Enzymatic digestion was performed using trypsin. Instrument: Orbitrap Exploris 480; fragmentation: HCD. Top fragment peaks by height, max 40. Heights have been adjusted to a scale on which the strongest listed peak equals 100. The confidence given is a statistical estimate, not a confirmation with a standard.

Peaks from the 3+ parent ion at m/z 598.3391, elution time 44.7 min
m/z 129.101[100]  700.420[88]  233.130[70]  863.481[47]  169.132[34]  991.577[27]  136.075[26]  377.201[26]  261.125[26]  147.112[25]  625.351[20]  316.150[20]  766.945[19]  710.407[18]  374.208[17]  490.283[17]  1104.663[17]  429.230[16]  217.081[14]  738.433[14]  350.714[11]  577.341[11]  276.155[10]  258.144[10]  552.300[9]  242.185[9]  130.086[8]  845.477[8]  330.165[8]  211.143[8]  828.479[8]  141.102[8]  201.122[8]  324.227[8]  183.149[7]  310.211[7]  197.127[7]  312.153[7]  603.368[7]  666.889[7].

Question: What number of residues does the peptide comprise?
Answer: Number of residues: 15.

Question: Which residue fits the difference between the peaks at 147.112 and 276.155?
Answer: Subtraction gives 129.043, which matches the residue mass of glutamate (E) (129.043).

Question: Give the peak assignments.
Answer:
y1: 147.112
y2: 276.155
y3: 377.201
y4: 490.283
y5: 603.368
y6: 700.420
y6^2: 350.714
y7: 863.481
y8: 991.577
y9: 1104.663
y11^2: 666.889
y12^2: 710.407
y13^2: 766.945
b2: 261.125
b3: 374.208
y1-H2O: 129.101
y1-NH3: 130.086
y2-H2O: 258.144
y7-H2O: 845.477
b2-CH4SO: 197.127
b3-CH4SO: 310.211
b6-CH4SO: 625.351
b7-CH4SO: 738.433
a2: 233.130
internal-PI-CO: 183.149
internal-LS: 201.122
internal-PI: 211.143
internal-SE: 217.081
internal-IK: 242.185
internal-LSE-H2O: 312.153
internal-SEV: 316.150
internal-PIL: 324.227
internal-LSE: 330.165
internal-LSEV: 429.230
imm. Y: 136.075

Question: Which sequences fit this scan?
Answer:
- M[Oxidation]LLSEVIKYPILTEK | very high, 99%

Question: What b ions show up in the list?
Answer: b2 and b3.

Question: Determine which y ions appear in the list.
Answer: y1, y2, y3, y4, y5, y6, y7, y8, y9, y11, y12 and y13.